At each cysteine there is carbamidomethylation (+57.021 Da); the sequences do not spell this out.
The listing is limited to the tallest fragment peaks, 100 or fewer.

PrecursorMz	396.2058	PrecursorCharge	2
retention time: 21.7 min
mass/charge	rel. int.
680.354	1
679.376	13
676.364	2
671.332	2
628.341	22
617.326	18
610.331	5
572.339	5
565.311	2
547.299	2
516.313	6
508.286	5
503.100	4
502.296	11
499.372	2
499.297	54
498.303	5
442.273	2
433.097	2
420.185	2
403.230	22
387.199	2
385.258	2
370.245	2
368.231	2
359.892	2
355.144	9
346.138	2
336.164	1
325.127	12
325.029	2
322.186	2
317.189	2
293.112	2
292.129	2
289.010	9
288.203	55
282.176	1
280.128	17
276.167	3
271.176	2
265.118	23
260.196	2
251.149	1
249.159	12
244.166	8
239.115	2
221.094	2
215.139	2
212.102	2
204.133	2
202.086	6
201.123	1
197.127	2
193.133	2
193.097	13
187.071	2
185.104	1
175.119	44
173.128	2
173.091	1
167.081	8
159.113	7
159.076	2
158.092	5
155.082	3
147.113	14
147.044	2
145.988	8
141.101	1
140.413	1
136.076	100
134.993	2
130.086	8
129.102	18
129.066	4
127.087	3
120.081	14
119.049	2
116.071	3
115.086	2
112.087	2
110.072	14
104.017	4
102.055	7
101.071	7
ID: YEGGPLR
Est. probability: 0.99
Error: -0.4 ppm | Explained intensity: 50% | Bond coverage: 6 of 6
Matched peaks:
imm(E): 102.055
imm(R-NH3): 112.087
int GP-CO: 127.087
imm(Y): 136.076
int GP: 155.082
y1-NH3: 158.092
int EG-CO: 159.076
y1: 175.119
int EG: 187.071
int GGP: 212.102
a2: 265.118
y2-NH3: 271.176
y2: 288.203
b2: 293.112
y3-NH3: 368.231
y3: 385.258
precursor-H2O^2: 387.199
y4: 442.273
y5: 499.297
y6-H2O: 610.331
y6: 628.341

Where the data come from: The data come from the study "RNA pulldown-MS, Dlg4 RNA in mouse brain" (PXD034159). Sample: Mus musculus. The sample: material: brain lysate; extract: RNA pulldown eluate (biotin elution). The protease used was trypsin. The mass spectrometer used for acquisition was Q Exactive HF.